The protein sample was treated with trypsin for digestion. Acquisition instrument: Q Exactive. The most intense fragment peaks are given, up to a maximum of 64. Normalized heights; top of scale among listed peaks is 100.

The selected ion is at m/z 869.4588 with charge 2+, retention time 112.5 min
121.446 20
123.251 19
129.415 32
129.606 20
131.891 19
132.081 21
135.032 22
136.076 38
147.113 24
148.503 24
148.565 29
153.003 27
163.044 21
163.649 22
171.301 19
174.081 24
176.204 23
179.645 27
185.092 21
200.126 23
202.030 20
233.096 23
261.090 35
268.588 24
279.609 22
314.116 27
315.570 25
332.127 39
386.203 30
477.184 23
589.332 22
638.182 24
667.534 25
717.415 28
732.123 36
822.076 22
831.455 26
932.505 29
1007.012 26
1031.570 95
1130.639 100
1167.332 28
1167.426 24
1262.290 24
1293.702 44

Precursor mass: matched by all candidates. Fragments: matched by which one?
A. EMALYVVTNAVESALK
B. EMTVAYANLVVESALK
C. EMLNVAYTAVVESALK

A
Count of matched b and y ions: 9 for A, 2 for B and 2 for C.

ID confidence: 0.99
Assigned peaks: 136.08 (Imm-Y); 147.11 (y1); 233.10 (a2); 261.09 (b2); 314.12 (b3-H2O); 332.13 (b3); 386.20 (int. VTNA); 717.42 (y7); 831.46 (y8); 932.51 (y9); 1031.57 (y10); 1130.64 (y11); 1293.70 (y12)